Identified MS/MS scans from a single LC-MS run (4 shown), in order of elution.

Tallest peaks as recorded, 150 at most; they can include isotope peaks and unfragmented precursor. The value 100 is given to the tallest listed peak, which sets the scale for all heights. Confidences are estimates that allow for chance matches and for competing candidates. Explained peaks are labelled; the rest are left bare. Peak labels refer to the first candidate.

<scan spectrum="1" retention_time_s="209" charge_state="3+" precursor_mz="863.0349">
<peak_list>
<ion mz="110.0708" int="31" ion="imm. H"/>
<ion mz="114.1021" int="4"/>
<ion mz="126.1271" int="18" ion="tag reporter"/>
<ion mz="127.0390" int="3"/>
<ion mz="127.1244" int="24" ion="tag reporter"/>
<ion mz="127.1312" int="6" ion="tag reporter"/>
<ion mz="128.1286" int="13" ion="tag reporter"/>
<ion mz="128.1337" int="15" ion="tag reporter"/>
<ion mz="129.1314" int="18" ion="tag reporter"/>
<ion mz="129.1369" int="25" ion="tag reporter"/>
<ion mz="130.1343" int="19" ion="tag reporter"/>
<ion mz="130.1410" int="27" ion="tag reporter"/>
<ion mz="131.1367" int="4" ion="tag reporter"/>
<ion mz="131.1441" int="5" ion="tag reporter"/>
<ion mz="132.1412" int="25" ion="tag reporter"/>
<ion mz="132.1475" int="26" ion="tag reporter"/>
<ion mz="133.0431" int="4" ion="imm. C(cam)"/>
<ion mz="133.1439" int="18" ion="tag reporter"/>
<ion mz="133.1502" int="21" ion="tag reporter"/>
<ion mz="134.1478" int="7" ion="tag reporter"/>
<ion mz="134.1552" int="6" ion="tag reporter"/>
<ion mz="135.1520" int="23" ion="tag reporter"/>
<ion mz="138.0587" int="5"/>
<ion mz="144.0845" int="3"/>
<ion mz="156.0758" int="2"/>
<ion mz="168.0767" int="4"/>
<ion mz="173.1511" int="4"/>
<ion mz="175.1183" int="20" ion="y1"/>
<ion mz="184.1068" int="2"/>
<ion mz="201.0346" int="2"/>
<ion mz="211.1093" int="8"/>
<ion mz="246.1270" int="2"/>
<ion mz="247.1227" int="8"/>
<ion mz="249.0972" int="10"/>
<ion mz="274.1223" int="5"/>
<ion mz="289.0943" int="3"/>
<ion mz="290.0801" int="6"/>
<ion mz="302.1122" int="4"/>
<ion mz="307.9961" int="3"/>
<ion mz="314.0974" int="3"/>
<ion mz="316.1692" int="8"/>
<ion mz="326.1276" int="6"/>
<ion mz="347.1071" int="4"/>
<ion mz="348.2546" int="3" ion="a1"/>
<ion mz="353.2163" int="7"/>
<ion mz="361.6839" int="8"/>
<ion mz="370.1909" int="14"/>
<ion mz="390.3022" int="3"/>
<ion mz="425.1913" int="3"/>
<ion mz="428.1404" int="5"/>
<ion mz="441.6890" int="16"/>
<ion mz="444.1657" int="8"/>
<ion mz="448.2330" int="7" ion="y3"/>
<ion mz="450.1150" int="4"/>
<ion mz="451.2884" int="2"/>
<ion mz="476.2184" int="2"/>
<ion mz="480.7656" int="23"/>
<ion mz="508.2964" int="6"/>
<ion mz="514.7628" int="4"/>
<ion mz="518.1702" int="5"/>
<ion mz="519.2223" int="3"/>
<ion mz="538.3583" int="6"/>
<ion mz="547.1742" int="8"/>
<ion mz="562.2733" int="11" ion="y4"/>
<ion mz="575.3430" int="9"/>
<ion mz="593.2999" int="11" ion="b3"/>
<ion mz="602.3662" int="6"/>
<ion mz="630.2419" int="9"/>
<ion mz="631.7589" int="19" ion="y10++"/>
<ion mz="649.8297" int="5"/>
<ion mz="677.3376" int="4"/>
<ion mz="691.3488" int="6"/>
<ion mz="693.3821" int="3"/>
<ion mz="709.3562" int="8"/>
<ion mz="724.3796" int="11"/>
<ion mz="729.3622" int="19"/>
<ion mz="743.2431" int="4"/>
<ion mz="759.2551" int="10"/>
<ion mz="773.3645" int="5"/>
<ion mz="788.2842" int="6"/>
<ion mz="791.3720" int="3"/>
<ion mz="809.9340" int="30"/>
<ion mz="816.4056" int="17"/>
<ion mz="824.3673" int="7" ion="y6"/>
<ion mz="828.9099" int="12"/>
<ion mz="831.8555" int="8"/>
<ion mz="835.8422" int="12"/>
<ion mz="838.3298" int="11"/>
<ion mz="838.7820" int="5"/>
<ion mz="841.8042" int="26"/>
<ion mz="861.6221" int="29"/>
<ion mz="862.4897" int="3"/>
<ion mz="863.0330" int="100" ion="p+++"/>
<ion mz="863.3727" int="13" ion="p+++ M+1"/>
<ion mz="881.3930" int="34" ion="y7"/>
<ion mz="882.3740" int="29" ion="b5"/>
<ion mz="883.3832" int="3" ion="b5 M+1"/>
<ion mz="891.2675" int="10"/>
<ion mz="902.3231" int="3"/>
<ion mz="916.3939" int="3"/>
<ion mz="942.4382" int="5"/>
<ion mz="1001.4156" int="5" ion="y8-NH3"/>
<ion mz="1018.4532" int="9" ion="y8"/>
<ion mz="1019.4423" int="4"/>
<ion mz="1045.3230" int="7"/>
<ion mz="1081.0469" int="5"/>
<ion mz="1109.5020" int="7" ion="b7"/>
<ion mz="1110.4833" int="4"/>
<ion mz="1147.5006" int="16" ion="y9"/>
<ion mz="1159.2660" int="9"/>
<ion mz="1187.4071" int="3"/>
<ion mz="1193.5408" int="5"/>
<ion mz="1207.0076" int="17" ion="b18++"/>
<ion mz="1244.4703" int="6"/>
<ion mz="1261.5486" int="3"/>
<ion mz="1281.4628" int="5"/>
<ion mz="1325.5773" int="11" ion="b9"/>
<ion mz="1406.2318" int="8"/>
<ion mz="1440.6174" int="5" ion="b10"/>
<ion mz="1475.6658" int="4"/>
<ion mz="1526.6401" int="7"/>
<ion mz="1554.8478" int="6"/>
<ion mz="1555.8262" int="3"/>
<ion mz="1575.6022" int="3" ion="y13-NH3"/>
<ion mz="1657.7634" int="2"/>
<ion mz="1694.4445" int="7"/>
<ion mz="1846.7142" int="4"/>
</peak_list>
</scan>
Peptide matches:
1. [TMTpro]-AGC[Carbamidomethyl]EC[Carbamidomethyl]LNESDEHGFDNC[Carbamidomethyl]LR, probability 99%

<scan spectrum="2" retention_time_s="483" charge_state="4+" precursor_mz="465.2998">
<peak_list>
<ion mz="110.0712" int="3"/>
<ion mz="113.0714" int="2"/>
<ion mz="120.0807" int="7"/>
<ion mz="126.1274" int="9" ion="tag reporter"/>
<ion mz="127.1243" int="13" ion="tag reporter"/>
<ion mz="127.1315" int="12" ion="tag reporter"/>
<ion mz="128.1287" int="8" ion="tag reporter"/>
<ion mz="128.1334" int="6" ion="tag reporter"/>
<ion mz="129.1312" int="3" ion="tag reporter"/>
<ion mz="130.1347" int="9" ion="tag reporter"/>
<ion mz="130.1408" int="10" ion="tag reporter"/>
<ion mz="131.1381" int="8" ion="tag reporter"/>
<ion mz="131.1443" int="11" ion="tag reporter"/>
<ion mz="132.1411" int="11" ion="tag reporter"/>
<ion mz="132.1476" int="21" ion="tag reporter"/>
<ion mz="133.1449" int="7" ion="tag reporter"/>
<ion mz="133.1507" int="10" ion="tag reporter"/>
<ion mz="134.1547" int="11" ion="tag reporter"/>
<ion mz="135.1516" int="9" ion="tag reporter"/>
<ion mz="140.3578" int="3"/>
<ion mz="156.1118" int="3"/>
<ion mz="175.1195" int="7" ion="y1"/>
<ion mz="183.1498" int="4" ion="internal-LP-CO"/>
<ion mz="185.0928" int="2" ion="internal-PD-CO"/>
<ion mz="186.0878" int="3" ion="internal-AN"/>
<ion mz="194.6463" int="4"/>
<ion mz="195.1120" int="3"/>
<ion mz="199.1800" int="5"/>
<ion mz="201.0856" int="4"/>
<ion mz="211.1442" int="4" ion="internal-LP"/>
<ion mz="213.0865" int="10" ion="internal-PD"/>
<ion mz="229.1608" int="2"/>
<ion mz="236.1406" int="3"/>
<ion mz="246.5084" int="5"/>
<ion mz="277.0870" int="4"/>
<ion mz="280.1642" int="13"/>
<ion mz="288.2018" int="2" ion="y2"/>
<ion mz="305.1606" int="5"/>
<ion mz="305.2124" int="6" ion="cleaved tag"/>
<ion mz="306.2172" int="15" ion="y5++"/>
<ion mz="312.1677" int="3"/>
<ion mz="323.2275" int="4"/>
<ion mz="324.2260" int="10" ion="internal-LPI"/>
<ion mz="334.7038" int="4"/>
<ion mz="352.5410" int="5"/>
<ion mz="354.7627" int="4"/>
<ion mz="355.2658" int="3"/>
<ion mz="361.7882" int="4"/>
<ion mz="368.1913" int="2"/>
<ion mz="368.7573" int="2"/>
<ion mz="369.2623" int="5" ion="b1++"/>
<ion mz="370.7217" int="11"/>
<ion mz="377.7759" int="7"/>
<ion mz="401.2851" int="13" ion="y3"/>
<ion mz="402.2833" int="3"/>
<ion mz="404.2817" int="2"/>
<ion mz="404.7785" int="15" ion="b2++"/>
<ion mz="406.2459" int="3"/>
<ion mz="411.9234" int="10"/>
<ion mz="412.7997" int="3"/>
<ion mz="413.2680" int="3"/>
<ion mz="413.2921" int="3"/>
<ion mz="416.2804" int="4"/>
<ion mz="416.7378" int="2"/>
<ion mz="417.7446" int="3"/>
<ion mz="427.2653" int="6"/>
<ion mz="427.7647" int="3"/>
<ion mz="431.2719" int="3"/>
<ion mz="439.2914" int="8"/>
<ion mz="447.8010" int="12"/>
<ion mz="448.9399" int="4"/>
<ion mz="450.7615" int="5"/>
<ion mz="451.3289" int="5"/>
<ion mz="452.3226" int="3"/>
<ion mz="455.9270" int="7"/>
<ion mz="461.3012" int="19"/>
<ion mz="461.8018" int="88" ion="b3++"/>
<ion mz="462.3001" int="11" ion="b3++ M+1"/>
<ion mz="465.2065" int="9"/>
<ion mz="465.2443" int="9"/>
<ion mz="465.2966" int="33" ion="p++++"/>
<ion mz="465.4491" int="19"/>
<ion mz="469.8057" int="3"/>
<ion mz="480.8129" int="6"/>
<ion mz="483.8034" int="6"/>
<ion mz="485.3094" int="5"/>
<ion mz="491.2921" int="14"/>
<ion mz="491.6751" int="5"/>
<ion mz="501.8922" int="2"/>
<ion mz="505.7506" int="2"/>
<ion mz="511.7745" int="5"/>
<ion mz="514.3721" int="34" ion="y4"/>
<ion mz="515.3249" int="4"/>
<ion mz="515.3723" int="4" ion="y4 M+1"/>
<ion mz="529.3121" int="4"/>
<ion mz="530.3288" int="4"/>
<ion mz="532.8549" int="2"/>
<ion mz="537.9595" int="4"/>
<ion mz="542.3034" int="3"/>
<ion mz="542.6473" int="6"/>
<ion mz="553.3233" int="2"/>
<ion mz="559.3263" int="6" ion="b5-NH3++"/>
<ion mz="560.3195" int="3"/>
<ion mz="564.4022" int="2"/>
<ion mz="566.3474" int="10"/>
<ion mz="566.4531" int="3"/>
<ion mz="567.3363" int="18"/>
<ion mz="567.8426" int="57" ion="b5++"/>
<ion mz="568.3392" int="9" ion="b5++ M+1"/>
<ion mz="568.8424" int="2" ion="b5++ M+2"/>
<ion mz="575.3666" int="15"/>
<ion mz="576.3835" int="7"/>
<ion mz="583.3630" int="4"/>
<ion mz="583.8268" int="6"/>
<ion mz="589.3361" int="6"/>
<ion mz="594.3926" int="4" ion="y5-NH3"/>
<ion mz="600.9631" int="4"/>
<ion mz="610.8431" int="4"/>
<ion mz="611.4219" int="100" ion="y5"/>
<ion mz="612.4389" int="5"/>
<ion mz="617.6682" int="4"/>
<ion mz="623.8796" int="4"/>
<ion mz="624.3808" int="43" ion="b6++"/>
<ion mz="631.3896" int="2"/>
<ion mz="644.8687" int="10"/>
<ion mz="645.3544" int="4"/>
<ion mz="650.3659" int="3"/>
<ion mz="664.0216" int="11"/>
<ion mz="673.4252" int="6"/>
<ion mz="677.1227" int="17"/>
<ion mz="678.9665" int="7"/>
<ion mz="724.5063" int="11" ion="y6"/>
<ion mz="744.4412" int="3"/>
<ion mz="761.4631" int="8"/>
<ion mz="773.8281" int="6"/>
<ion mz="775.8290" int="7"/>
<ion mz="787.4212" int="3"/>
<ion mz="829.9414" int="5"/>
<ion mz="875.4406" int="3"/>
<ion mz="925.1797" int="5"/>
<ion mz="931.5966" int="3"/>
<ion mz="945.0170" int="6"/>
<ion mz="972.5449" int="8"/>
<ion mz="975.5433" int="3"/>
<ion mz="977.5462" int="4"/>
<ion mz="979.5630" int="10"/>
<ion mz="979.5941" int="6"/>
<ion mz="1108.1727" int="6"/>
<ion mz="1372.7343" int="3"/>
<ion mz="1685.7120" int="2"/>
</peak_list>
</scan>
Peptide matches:
1. [TMTpro]-K[TMTpro]ANPDLPILIR, probability 99%

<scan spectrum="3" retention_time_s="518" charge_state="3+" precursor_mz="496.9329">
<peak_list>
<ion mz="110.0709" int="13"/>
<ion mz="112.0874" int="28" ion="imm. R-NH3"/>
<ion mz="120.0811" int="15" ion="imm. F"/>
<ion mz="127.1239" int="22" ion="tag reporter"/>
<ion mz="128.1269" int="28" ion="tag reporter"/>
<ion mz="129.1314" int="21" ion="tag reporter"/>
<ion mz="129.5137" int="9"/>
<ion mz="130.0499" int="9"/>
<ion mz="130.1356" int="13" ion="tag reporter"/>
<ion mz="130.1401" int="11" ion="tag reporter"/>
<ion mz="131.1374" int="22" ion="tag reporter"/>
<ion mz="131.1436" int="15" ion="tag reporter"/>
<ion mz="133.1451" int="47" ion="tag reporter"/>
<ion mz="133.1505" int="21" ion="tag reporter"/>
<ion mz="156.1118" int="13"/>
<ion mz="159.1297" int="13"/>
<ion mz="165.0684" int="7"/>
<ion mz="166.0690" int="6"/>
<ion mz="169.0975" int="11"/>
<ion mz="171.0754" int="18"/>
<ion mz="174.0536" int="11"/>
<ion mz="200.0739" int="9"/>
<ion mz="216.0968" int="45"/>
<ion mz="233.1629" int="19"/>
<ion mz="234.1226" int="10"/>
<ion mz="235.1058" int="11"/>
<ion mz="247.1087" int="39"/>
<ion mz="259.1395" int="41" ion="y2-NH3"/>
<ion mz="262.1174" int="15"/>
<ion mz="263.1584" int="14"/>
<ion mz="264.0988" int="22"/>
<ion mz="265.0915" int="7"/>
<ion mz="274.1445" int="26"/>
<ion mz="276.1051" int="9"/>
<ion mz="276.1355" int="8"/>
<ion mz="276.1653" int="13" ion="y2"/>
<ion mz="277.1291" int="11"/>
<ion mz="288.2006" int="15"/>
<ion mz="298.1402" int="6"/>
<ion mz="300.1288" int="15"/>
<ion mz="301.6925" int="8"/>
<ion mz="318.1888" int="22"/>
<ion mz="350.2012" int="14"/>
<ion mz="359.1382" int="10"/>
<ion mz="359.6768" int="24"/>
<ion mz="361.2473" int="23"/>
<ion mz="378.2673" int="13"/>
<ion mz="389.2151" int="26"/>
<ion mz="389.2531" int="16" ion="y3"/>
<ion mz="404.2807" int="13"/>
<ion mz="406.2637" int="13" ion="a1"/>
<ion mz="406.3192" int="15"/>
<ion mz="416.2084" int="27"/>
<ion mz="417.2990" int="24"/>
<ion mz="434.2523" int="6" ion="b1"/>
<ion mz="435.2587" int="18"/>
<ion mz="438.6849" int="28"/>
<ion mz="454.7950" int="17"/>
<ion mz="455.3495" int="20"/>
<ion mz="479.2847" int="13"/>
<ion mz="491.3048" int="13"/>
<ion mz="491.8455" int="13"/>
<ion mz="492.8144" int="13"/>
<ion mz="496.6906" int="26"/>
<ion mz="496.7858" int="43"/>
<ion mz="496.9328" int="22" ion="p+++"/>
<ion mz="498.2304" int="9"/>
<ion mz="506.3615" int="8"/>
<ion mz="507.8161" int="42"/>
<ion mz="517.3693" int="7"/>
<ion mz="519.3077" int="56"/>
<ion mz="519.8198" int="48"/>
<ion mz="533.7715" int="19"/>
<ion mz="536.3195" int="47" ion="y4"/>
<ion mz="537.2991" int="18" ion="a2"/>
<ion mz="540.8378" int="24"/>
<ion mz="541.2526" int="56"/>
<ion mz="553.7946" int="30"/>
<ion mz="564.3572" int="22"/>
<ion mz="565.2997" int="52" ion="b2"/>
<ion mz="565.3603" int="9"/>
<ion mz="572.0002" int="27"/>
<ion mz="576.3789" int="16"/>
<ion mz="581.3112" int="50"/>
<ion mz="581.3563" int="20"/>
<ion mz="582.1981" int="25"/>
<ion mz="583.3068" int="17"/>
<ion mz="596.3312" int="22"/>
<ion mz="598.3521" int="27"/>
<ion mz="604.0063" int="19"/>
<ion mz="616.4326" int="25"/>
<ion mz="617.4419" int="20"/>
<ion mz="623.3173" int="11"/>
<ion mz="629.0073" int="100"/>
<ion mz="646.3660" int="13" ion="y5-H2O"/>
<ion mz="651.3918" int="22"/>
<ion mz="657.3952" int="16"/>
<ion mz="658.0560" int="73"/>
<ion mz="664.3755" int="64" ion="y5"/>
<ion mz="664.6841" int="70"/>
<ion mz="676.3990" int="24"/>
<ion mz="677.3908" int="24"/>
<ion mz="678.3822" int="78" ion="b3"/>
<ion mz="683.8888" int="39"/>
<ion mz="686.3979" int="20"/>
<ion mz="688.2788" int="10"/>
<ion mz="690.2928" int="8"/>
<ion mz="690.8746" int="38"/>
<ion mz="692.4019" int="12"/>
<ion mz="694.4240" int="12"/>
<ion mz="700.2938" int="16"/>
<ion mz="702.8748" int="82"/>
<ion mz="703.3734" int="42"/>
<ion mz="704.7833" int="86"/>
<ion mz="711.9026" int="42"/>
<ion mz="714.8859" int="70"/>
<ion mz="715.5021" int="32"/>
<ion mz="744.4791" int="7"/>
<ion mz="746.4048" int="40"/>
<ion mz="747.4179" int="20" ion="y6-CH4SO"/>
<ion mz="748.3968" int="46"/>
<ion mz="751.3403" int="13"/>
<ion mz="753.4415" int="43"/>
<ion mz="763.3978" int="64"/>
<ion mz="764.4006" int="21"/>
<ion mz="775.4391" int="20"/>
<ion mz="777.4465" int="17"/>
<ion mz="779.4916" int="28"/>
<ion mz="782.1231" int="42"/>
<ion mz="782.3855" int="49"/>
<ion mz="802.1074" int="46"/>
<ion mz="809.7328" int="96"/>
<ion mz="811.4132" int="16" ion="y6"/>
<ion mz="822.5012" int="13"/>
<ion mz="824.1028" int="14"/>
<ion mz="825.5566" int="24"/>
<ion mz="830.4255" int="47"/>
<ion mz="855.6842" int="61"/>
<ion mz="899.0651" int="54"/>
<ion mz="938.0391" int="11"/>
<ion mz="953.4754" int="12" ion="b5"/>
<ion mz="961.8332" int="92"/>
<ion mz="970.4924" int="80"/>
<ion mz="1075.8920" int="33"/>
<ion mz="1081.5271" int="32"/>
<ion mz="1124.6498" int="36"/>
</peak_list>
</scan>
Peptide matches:
1. [TMTpro]-EMIM[Oxidation]QFITR, probability 90%

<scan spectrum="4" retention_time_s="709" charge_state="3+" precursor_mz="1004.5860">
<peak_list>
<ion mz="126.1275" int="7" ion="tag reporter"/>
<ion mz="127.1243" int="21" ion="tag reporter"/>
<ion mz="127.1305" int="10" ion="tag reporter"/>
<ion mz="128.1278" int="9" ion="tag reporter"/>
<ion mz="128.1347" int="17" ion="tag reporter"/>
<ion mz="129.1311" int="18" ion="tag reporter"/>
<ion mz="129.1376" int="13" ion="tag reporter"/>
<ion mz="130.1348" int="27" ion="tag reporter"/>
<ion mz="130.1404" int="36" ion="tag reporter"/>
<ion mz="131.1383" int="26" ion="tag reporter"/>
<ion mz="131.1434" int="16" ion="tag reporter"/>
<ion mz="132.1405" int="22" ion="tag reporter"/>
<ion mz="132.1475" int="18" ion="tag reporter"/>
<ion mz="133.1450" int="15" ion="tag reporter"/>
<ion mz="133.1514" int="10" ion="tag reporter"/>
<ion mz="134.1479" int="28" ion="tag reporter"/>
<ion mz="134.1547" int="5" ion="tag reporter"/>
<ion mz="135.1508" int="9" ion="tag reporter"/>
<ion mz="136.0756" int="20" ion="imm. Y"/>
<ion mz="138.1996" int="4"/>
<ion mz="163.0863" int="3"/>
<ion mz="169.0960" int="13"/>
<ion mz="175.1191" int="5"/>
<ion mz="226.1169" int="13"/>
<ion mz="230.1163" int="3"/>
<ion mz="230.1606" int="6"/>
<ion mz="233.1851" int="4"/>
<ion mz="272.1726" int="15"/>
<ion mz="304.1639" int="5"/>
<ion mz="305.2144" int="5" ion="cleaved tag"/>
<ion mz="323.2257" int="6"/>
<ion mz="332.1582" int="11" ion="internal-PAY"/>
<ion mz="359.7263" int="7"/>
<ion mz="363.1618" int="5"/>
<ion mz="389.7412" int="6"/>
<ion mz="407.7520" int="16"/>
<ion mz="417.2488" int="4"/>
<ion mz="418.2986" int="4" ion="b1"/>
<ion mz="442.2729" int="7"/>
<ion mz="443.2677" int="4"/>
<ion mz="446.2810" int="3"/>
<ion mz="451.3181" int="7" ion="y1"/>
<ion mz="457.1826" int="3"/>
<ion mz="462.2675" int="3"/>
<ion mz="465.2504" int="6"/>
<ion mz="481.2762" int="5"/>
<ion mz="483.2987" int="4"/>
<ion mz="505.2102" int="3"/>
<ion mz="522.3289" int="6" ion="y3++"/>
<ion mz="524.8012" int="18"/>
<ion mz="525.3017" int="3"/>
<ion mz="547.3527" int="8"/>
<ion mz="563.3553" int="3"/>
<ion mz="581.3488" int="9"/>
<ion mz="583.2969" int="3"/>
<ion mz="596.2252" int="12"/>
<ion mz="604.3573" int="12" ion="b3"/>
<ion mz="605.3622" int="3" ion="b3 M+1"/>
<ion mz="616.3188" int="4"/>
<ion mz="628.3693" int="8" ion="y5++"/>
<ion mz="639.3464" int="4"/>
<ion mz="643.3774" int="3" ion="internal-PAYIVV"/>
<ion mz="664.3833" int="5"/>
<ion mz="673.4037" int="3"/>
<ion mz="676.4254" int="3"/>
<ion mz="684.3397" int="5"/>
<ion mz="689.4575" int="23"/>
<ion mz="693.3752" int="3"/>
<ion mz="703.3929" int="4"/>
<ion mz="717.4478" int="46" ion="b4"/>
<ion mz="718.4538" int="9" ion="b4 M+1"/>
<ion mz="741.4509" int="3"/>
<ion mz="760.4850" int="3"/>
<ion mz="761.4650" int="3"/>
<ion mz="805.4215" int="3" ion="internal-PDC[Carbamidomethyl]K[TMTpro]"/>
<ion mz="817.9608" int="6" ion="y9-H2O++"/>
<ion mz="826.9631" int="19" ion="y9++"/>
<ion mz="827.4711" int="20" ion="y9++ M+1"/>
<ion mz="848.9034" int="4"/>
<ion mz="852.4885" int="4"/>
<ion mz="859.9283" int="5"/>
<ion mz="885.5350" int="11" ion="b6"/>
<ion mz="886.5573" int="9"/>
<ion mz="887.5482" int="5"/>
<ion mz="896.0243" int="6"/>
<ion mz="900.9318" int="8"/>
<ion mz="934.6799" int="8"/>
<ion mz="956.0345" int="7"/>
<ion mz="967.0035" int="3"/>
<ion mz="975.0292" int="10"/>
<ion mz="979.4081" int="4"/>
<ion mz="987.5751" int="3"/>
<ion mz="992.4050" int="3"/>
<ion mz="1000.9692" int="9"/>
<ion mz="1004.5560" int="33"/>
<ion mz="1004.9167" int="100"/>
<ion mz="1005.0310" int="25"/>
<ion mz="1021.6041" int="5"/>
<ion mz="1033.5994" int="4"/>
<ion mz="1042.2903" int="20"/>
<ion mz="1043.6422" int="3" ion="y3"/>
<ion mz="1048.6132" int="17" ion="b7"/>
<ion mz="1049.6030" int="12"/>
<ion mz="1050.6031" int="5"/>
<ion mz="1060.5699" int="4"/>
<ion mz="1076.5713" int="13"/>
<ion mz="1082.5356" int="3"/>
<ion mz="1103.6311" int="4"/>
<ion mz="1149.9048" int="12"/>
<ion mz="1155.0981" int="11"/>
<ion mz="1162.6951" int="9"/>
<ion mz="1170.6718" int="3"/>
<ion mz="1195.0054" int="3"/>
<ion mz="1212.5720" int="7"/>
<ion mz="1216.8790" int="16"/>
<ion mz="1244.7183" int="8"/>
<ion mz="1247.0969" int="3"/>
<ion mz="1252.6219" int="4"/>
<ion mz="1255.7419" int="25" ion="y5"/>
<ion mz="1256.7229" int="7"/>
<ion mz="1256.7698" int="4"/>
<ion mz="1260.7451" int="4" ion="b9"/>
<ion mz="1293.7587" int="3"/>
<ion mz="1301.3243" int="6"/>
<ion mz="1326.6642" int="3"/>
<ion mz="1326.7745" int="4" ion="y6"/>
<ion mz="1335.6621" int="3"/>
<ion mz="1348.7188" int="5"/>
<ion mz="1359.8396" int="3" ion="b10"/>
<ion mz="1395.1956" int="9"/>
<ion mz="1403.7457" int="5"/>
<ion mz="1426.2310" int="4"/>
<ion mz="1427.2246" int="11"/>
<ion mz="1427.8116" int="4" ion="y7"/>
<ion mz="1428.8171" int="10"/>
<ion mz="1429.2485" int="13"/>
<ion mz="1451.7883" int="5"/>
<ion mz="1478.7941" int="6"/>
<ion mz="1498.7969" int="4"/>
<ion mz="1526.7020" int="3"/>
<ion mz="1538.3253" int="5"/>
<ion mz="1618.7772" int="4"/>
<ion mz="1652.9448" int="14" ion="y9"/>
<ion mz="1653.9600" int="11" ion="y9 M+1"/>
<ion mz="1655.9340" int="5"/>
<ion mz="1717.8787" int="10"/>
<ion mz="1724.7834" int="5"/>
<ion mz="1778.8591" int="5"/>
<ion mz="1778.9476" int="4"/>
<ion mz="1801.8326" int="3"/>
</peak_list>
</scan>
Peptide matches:
1. [TMTpro]-LEGIPAYIVVPQTAPDC[Carbamidomethyl]K[TMTpro]K[TMTpro], probability 99%

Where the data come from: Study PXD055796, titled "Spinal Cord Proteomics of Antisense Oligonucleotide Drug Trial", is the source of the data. Taxon: Homo sapiens. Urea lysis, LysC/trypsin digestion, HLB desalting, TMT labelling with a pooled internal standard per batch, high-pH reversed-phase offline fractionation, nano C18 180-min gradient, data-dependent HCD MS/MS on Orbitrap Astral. Experimental condition: run type: fraction series; material: spinal cord tissue; extract: high-pH reversed-phase peptide fraction; fraction: 25. Enzymatic digestion was performed using trypsin. Recorded with HCD fragmentation (instrument: Orbitrap Astral).